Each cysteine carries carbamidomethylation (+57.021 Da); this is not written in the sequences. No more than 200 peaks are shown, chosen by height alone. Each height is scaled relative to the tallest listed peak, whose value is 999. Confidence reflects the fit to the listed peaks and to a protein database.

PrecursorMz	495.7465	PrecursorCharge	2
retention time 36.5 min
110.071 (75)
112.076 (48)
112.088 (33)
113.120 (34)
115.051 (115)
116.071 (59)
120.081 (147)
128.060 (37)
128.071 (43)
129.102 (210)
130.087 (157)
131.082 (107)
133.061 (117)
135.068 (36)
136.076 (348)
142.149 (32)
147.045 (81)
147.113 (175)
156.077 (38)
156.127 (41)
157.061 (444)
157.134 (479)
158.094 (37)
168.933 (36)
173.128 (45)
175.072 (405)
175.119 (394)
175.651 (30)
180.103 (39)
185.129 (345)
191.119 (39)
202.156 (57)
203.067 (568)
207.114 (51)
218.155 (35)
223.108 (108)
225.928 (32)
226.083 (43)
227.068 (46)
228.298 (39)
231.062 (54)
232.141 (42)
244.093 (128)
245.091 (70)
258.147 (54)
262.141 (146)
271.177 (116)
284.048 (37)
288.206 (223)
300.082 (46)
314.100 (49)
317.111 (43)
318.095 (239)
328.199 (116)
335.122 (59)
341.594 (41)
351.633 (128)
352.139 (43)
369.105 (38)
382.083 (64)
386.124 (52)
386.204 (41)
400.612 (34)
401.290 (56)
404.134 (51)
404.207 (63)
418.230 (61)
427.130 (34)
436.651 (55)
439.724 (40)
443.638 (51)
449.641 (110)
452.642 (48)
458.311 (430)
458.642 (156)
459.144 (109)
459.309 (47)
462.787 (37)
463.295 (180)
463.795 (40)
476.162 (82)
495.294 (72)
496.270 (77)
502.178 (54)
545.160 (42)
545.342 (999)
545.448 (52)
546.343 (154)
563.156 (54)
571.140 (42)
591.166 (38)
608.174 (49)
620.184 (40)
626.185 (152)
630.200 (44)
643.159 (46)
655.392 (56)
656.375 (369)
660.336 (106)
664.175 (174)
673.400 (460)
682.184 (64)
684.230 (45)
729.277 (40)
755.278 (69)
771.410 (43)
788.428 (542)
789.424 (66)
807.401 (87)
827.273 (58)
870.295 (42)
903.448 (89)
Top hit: SDDQSGIIR
Estimated confidence: very strong
Molecular formula: C39H67N13O17
Precursor error: +0.7 ppm
From protein: Scolexin (100101171, Q1HPY5)
Stretches of unproven order: none
Peak identities: y1 at 175.119 | y2 at 288.206 | y3 at 401.290 | y4 at 458.311 | y5 at 545.342 | y6 at 673.400 | y7 at 788.428 | y8 at 903.448 | b2 at 203.067 | b3 at 318.095 | y1-NH3 at 158.094 | y2-NH3 at 271.177 | y6-H2O at 655.392 | y6-NH3 at 656.375 | y6-H2O^2 at 328.199 | y7-NH3 at 771.410 | y7-NH3^2 at 386.204 | b3-H2O at 300.082 | a2 at 175.072 | int. DD at 231.062 | int. DQ at 244.093 | int. SGI at 258.147 | imm. R-NH3 at 112.088 | y5 13C at 546.343

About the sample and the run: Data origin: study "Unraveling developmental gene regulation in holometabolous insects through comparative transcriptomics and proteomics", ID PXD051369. Derived from Bombyx mori. Digestion: trypsin. How were the spectra acquired? On Orbitrap Exploris 480, using HCD.